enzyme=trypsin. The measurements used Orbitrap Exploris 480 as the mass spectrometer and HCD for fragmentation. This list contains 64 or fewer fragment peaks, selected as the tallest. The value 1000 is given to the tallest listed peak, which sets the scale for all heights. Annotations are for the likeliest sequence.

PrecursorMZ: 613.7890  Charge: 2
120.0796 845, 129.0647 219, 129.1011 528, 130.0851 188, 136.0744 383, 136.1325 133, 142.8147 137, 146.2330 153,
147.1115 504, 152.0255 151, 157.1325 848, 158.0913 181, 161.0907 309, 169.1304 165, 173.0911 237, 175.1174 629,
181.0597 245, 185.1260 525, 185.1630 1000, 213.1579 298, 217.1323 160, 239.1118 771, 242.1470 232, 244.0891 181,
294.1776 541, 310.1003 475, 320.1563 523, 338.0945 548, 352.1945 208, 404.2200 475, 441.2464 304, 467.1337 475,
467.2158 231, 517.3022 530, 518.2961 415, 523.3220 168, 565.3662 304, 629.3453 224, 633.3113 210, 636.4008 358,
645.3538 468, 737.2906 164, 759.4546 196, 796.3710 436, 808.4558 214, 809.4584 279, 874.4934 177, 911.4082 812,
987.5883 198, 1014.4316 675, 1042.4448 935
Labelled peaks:
175.12  y1
518.30  y4
633.31  y5
796.37  y6
911.41  y7
1042.44  y8
185.13  b2
158.09  y1-NH3
157.13  a2
136.07  Imm-Y
Matches: {"ALMDYDETLR": 0.99}
Modifications: none; Explained intensity: 27%; Backbone bonds with an ion: 6 of 9; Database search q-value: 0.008